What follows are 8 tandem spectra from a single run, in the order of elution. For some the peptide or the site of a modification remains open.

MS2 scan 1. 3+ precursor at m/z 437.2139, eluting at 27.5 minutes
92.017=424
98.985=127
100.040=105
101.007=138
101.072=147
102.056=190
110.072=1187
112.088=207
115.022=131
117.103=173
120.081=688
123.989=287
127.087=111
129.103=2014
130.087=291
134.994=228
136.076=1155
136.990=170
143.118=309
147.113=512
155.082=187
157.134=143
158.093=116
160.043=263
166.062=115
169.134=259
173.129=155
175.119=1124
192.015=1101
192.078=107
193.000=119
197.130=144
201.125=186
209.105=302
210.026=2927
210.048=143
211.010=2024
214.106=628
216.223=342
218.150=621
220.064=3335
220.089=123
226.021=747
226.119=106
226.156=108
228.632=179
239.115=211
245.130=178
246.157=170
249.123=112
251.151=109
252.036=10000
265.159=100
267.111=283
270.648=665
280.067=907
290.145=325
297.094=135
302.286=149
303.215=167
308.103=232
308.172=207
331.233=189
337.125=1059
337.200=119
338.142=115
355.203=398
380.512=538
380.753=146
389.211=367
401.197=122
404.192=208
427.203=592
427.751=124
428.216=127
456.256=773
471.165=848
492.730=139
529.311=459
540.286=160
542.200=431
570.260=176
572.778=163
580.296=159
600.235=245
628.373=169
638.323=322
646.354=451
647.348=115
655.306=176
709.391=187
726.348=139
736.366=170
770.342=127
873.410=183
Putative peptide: VAHEFADLHDR [fairly high, 90%]
Theoretical neutral mass: 1308.6211 Da | Source protein: Acetyl-CoA carboxylase, partial (ACC, D7FZG6) | Residues: 923-933 | Termini: one end was not made by the enzyme | Order not shown by the fragments: none
Matched peaks: 110.072: immonium H | 175.119: y1 | 120.081: immonium F | 270.648: y4^2 | 214.106: y3^2 | 427.203: y3 | 380.512: y9^3 | 290.145: y2 | 143.118: a2 | 404.192: y10^3 | 308.172: b3 | 102.056: immonium E | 873.410: y7 | 655.306: y5 | 570.260: y9^2 | 540.286: y4 | 726.348: y6 | 492.730: y8-H2O^2 | 428.216: y7-H2O^2 | 770.342: b7 | 158.093: y1-NH3

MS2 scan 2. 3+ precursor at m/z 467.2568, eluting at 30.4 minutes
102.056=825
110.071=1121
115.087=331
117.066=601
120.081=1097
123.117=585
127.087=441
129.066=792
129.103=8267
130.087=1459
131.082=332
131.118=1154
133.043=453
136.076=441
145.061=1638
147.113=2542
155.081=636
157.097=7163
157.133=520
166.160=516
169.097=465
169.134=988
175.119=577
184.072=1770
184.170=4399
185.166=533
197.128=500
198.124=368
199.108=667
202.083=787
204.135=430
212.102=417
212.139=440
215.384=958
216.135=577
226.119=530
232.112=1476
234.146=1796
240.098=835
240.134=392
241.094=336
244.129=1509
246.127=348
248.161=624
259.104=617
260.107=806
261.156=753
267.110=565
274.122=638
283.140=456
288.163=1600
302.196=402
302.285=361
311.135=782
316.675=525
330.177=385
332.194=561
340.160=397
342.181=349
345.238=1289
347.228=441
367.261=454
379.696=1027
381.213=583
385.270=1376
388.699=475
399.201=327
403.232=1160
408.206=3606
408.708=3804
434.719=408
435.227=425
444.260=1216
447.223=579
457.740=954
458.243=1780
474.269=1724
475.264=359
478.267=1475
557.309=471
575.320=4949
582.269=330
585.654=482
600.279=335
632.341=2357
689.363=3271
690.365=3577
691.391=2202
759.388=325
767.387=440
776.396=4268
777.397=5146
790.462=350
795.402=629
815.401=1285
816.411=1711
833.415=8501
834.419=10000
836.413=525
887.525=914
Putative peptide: MGKPKAPGGKDGAGK as its M+1 isotope [medium, 80%]; or EQALKNELAAANK [very low, 5%]
Matched peaks, assuming the first: 129.103: y1-H2O | 575.320: y6 | 690.365: y8 iso1 | 689.363: y8 | 147.113: y1 | 632.341: y7 | 288.163: y6^2 | 130.087: y1-NH3 | 447.223: y5 | 332.194: y4 | 316.675: y7^2 | 557.309: y6-H2O | 204.135: y2

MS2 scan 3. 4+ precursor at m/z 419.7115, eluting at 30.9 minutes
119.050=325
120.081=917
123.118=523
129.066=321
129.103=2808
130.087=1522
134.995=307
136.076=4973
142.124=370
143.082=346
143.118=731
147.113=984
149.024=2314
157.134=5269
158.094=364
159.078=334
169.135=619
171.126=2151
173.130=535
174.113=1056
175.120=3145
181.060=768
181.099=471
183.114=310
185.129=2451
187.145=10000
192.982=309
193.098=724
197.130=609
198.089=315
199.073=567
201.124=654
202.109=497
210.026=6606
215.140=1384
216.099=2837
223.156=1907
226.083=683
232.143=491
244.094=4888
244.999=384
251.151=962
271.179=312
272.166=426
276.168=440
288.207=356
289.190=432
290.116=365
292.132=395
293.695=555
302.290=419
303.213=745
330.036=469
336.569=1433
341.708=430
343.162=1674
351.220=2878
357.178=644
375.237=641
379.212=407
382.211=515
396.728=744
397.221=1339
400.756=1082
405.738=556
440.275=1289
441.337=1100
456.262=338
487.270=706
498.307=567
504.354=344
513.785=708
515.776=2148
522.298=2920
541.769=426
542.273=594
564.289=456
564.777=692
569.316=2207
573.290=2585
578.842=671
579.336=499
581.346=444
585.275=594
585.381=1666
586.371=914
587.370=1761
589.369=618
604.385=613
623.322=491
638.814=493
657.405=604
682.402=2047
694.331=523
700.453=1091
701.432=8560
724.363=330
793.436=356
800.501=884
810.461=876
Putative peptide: AISQMN[Deamidated]GYQIEHKR [fairly high, 90%]
Theoretical neutral mass: 1674.8148 Da | Source protein: RRM domain-containing protein (Esi_0079_0044, D7G6S0) | Residues: 218-231 | Order not shown by the fragments: A1-I2
Matched peaks: 157.134: a2 | 136.076: immonium Y | 175.120: y1 | 573.290: y9^2 | 185.129: b2 | 569.316: y4 | 515.776: y8^2 | 682.402: y5 | 397.221: y6-NH3^2 | 440.275: y3 | 810.461: y6 | 303.213: y2 | 396.728: y6-H2O^2 | 487.270: y7^2 | 564.777: y9-NH3^2 | 405.738: y6^2 | 694.331: y11-NH3^2 | 382.211: b4-H2O | 638.814: y10^2 | 564.289: y9-H2O^2 | 341.708: y5^2 | 272.166: b3 | 158.094: y1-NH3 | 793.436: y6-NH3

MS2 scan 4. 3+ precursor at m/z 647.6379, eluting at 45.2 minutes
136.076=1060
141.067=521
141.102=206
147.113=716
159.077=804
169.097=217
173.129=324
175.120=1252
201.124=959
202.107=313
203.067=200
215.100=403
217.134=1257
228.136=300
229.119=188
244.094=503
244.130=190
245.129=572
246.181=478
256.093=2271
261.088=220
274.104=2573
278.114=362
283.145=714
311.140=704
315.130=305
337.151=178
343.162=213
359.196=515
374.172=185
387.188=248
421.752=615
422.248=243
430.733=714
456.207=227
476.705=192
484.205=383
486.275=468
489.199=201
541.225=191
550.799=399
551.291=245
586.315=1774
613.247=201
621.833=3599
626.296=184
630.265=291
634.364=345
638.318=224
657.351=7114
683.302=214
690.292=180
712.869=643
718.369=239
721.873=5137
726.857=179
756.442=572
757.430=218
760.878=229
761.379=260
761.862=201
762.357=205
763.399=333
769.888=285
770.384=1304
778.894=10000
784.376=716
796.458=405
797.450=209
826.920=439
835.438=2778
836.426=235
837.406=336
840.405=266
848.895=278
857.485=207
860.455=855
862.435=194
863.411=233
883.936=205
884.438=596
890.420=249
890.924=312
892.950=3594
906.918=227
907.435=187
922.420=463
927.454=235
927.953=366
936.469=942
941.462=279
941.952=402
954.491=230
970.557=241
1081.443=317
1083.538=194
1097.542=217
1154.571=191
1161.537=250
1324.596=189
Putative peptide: PFEDKYGDEPEAM[Oxidation]AVVK [fairly high, 90%]
Theoretical neutral mass: 1939.8873 Da | Source protein: Ribosomal protein rpS22, plastidal (rps22, D8LG85) | Residues: 197-213 | Termini: one end was not made by the enzyme | Order not shown by the fragments: G7-D8, A12-A14
Matched peaks: 217.134: a2 | 136.076: immonium Y | 860.455: y8 | 147.113: y1 | 784.376: y14^2 | 430.733: y8^2 | 245.129: b2 | 246.181: y2 | 922.420: y16^2 | 796.458: y8-CH4SO | 634.364: y6 | 763.399: y7 | 173.129: y3^2 | 1081.443: b9 | 848.895: y15^2 | 1161.537: y11 | 1097.542: y11-CH4SO | 762.357: b6-H2O | 489.199: b4 | 476.705: b8^2 | 541.225: b9^2 | 1324.596: y12 | 374.172: b3 | 726.857: y13^2

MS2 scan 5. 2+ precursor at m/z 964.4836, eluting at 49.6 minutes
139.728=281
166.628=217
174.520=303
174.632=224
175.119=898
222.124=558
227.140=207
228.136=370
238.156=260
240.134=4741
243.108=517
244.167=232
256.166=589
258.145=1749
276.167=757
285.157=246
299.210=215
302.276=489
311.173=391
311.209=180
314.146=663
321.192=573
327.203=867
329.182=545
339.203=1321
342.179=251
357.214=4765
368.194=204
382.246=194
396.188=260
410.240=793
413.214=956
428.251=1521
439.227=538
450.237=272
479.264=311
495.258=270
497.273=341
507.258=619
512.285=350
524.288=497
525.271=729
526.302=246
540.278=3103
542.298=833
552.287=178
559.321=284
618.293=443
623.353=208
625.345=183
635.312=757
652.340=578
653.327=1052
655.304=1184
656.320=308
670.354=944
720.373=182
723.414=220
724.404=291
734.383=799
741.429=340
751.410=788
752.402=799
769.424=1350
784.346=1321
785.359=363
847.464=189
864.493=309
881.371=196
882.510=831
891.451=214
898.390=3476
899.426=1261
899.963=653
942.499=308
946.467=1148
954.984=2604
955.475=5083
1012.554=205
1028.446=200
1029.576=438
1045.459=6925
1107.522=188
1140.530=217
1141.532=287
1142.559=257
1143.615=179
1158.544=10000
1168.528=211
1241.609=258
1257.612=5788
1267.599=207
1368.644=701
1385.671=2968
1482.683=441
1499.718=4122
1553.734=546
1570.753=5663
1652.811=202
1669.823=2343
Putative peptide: EKVANQVLFNEDTYTR as its M+1 isotope [high, 99%]
Theoretical neutral mass: 1925.9483 Da | Source protein: 40S ribosomal protein S25 (Esi_0090_0028, D8LTW6) | Residues: 35-50 | Order not shown by the fragments: E1-K2
Matched peaks: 1158.544: y9 | 1045.459: y8 | 1257.612: y10 | 1570.753: y13 | 955.475: p-NH3^2 | 357.214: b3 | 240.134: b2-H2O | 1499.718: y12 | 898.390: y7 | 540.278: y4 | 1385.671: y11 | 954.984: p-H2O^2 | 1669.823: y14 | 258.145: b2 | 428.251: b4 | 769.424: b7 | 339.203: b3-H2O | 784.346: y6 | 655.304: y5 | 653.327: b6-NH3 | 413.214: internal VANQ | 670.354: b6 | 175.119: y1 | 542.298: b5 | 882.510: b8 | 752.402: b7-NH3 | 410.240: b4-H2O | 751.410: b7-H2O | 276.167: y2 | 525.271: b5-NH3 | 1368.644: y11-NH3 | 314.146: internal ANQ | 652.340: b6-H2O | 1553.734: y13-NH3 | 439.227: y3 | 243.108: internal NQ | 524.288: b5-H2O | 1482.683: y12-NH3 | 1029.576: b9 | 228.136: internal QV | 741.429: a7 | 864.493: b8-H2O | 1141.532: y9-H2O iso1 | 342.179: internal NQV | 285.157: internal VAN | 1140.530: y9-H2O | 299.210: internal KVA | 1012.554: b9-NH3 | 881.371: y7-NH3 | 1143.615: b10

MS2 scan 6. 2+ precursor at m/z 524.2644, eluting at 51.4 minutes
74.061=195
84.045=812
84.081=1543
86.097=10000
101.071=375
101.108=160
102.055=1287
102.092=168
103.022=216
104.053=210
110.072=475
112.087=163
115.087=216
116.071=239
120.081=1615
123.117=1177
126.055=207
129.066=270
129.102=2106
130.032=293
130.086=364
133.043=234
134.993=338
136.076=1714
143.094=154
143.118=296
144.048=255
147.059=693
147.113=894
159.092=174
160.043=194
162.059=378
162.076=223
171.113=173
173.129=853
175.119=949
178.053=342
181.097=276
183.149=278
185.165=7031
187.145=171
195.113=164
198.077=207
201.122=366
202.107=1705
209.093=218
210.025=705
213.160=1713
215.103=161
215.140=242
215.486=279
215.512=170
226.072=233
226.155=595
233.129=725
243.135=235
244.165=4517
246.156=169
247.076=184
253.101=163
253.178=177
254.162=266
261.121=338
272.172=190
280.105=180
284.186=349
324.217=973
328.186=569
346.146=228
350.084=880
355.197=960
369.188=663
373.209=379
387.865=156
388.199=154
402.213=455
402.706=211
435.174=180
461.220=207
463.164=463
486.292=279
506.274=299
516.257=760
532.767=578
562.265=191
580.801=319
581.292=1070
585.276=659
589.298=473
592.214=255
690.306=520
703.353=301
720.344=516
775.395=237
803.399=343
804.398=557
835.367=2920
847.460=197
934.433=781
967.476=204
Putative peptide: IVDMCIEPK [high, 99%]
Theoretical neutral mass: 1046.5140 Da | Source protein: Manganese stabilising protein (PsbO, D8LG03) | Residues: 117-125 | Order not shown by the fragments: none
Matched peaks: 86.097: immonium L/I | 185.165: a2 | 244.165: y2 | 835.367: y7 | 129.102: y1-H2O | 213.160: b2 | 84.081: immonium K-NH3 | 102.055: immonium E | 355.197: y3-H2O | 147.113: y1 | 350.084: internal DMC | 84.045: immonium E-H2O | 934.433: y8 | 226.155: y2-H2O | 328.186: b3 | 720.344: y6 | 589.298: y5 | 463.164: internal DMCI | 373.209: y3 | 130.086: y1-NH3 | 486.292: y4 | 215.140: internal IE-CO | 243.135: internal IE | 346.146: internal VDM | 104.053: immonium M | 247.076: internal DM | 215.103: internal VD | 101.108: immonium K

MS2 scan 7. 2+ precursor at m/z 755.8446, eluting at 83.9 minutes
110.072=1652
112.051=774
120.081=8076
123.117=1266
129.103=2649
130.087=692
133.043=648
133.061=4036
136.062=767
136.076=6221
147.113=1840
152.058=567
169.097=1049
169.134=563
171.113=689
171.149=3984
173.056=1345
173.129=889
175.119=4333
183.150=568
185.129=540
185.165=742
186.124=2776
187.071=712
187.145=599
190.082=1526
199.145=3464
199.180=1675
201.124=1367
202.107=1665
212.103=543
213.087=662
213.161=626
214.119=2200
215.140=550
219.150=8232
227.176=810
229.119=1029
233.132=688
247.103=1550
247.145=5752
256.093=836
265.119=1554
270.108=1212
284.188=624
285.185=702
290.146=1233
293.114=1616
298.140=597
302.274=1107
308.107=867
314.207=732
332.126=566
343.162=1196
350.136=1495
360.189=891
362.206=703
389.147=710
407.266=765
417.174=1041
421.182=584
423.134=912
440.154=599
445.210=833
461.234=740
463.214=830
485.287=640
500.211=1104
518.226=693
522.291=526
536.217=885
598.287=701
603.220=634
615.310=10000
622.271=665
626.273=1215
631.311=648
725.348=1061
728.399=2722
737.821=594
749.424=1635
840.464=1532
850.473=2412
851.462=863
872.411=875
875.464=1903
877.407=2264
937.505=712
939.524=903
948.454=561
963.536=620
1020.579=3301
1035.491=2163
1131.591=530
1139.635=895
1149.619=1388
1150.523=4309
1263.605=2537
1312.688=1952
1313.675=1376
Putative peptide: NVEGSFPGDFTLGGN [high, 99%]
Theoretical neutral mass: 1509.6736 Da | Termini: one end was not made by the enzyme | Order not shown by the fragments: N1-V2, G4-F6, P7-F10
Matched peaks: 120.081: immonium F | 1150.523: y12-H2O | 133.061: y1 | 186.124: a2 | 877.407: y9 | 214.119: b2 | 247.103: y3 | 190.082: y2 | 173.056: y2-NH3 | 343.162: b3 | 360.189: y4 | 461.234: y5

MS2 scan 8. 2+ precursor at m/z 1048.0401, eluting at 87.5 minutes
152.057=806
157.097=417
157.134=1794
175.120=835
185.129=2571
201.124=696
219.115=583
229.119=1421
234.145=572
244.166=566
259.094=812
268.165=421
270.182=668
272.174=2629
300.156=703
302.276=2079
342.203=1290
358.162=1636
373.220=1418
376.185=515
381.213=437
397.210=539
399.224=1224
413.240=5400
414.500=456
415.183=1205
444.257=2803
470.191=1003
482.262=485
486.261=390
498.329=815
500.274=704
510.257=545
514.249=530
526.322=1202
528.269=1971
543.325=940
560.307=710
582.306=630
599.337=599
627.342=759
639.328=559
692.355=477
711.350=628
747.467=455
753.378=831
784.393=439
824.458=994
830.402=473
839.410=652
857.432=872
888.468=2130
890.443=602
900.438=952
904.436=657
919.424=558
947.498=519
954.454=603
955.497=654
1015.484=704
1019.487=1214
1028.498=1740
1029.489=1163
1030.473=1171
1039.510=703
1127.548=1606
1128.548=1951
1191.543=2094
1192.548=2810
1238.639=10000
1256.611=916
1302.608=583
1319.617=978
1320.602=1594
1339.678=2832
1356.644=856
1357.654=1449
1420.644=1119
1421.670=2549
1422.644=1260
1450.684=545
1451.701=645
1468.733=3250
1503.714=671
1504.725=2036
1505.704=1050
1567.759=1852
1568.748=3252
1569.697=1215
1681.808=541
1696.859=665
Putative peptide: AILDIFTQGDMPM[Oxidation]TVATPR as its M+2 isotope [fairly high, 85%]
Theoretical neutral mass: 2092.0333 Da | Source protein: Uncharacterized protein (Esi_0357_0021, D7FZ85) | Residues: 224-242 | Order not shown by the fragments: A1-I2, L3-D4, G9-D10, P12-T14
Matched peaks: 413.240: b4 | 1192.548: y11 iso1 | 444.257: y4 | 272.174: y2 | 185.129: b2 | 888.468: y8 | 1191.543: y11 | 1128.548: y11-CH4SO iso1 | 157.134: a2 | 1127.548: y11-CH4SO | 373.220: y3 | 342.203: internal ILD | 1019.487: y9 | 526.322: b5 | 1420.644: y13 | 824.458: y8-CH4SO | 1319.617: y12 | 543.325: y5 | 175.120: y1 | 498.329: a5 | 627.342: y6-NH3 | 1302.608: y12-NH3 | 510.257: y9^2 | 376.185: internal DIF
Another precursor seems to contribute: LGVEEVETPIGAFNELYSK, 2+, precursor 1048.03. Ions: 234.145: y2 | 270.182: b3 | 397.210: y3 | 399.224: b4 | 528.269: b5 | 753.378: y6 | 857.432: b8 | 1238.639: y11 | 1468.733: y13

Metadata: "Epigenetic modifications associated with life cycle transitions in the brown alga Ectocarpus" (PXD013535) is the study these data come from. Sample source (organism): Ectocarpus siliculosus. The study surveys histone post-translational modifications in the brown alga Ectocarpus by mass spectrometry of gel-purified histones. It combines this census with ChIP-seq and RNA-seq of sporophyte and gametophyte generations to relate histone marks to generation-biased gene expression. The deposited runs are identification runs. Sample details: strain: Ec32; material: histones from isolated nuclei; extract: acid-extracted histones, SDS-PAGE gel band, protease digest. Digestion of the proteins employed trypsin. The peptide ions were fragmented by HCD; the mass spectrometer was Q Exactive HF-X.